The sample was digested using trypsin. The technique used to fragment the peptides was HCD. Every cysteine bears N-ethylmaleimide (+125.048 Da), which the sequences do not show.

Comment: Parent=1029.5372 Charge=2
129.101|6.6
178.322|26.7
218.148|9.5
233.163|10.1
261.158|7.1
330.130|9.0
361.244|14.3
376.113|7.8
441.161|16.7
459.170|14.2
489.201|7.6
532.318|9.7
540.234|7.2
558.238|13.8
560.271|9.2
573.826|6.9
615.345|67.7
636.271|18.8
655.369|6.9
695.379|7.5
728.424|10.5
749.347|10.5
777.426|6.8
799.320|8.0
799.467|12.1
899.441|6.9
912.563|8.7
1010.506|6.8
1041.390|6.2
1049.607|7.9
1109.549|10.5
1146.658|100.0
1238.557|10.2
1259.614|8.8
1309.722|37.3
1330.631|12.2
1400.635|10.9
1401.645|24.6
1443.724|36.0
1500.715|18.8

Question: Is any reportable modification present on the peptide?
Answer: None.

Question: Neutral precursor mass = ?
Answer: Mass (neutral) 2057.060 Da, computed as (m/z − 1.00728) × 2.

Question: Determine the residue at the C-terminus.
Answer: Lysine (K)

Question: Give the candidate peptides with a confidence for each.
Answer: LFDEMIYPHLAIPNSVAK [0.99]

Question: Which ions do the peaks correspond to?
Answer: 129.101 = y1-H2O; 218.148 = y2; 233.163 = a2; 261.158 = b2; 376.113 = internal-DEM; 489.201 = internal-DEMI; 532.318 = internal-PHLAI; 573.826 = y11++; 615.345 = y6; 636.271 = b5; 655.369 = y12++; 728.424 = y7; 749.347 = b6; 777.426 = y14++; 799.467 = y8; 912.563 = y9; 1049.607 = y10; 1146.658 = y11; 1259.614 = b10; 1309.722 = y12; 1330.631 = b11; 1443.724 = b12

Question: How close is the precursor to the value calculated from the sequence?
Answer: theoretical_mz=1029.5401; error=-2.8 ppm.